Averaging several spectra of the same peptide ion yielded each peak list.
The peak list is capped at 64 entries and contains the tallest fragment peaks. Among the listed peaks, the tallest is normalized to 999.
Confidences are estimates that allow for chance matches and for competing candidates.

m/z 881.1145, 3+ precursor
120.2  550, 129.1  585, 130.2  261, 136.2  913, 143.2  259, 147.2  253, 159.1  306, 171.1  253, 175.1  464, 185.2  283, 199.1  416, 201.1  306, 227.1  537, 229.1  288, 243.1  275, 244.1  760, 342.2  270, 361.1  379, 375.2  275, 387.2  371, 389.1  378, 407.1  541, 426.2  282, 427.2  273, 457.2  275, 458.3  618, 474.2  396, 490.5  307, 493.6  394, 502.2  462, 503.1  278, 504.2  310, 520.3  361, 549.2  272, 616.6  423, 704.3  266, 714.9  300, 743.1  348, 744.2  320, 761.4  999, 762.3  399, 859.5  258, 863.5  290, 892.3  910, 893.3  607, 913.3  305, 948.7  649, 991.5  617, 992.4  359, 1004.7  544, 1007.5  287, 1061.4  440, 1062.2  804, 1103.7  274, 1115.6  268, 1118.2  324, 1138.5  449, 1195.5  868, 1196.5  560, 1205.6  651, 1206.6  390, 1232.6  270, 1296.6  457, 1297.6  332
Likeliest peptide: AAPKPGPAAATAVELTGFVMGAEEAER
Estimated confidence: near certain
PTMs: none | Bond coverage: 13 of 26 | Residues the ladder does not order: P3-V13, A22-E23, A25-E26
Annotated peaks: y7 (761.4); y8 (892.3); y11 (1195.5); y9 (991.5); y8 13C (893.3); y11 13C (1196.5); Imm-F (120.2); y1 (175.1); y12 (1296.6); y10 (1138.5); y7 13C (762.3); y9 13C (992.4); y12 13C (1297.6); y4 (504.2); y3 (375.2); b13 (1103.7); b14 (1232.6); y6 (704.3); b2 (143.2)

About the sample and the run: Species sampled: Zea mays. Tandem mass spectra were obtained by HCD. Fragments were measured at unit resolution, so match them within 0.5 m/z.